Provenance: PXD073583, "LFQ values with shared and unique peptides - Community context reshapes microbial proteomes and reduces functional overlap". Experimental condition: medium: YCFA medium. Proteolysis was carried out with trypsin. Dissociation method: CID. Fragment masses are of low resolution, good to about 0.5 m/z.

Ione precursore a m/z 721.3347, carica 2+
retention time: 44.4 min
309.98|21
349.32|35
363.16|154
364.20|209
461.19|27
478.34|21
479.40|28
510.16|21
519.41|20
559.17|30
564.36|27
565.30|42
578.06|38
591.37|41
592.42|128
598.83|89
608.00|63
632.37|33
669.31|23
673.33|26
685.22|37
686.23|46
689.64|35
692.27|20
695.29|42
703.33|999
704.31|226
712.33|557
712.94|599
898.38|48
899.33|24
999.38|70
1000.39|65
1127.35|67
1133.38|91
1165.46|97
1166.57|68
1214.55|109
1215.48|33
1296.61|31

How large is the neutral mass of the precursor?
It comes to 1440.655 Da, via (m/z − 1.00728) × 2.

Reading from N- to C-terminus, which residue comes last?
K, lysine.

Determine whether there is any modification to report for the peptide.
The answer is yes: oxidation on M7.

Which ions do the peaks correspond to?
y3 = 349.32 | y4-NH3 = 461.19 | y4 = 478.34 | y9(2+) = 564.36 | y5 = 565.30 | y10-H2O(2+) = 598.83 | y10(2+) = 608.00 | y6-NH3 = 695.29 | y7 = 898.38 | y7 M+1 = 899.33 | y8 = 999.38 | y10 = 1214.55 | y10 M+1 = 1215.48

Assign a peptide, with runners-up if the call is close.
INSQTWM(ox)SETTK
Reliability: confident, 99%

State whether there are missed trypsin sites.
No.

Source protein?
Putative endopeptidase (SAMN02745229_03745, A0A1M6EM26, Butyrivibrio fibrisolvens), residues 404 to 415.

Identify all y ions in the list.
y3, y4, y5, y7, y8, y9 and y10.

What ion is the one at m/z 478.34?
That peak, m/z 478.34, is y4: the last 4 residues (ETTK), charge 1+.